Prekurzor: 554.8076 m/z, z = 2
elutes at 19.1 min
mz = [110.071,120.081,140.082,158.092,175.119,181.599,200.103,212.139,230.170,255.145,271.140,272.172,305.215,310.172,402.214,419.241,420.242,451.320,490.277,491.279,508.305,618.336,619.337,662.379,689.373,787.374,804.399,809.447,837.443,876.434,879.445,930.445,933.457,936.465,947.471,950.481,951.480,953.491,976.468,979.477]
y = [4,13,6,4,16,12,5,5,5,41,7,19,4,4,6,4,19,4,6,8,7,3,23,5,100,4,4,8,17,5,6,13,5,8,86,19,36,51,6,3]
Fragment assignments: 175.119 [y1 +R], 272.172 [y2 +P], 419.241 [y3 +F], 490.277 [y4 +A], 618.336 [y5 +Q], 689.373 [y6 +A], 420.242 [b1 +(+304.21)-D], 491.279 [b2 +A], 619.337 [b3 +Q], 837.443 [b5 +AF], 158.092 [y1-NH3], 255.145 [y2-NH3], 402.214 [y3-NH3], 809.447 [a5], 200.103 [int(AQ)], 271.140 [int(AQA)], 120.081 [imm F], 305.215 [cleaved tag]
Candidate sequences: {"(+304.21)-DAQAFPR": 0.99}
Modified residues: a TMTpro tag on the N-terminus | Chemical formula: C43[13C]7H78N12[15N]2O14 | Error: +0.8 ppm | Intensity explained: 51% | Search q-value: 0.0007 | Protein: Pyridine nucleotide-disulfide oxidoreductase domain-containing protein 2 (Pyroxd2, Q3U4I7) | Species: Mus musculus | Measured neutral mass: 1107.601 Da | Order not shown by the fragments: none

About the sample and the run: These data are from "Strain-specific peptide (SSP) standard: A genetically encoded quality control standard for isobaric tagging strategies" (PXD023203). The sample was taken from Mus musculus. Conditions of this sample: material: liver; mixed channels: liver from 8 mouse strains (129S1/SvImJ, A/J, C57BL/6J, CAST/EiJ, NOD/ShiLtJ, NZO/HlLtJ, PWK/PhJ, WSB/EiJ). The peptides result from digestion with trypsin. Spectra were recorded on Orbitrap Eclipse using HCD fragmentation.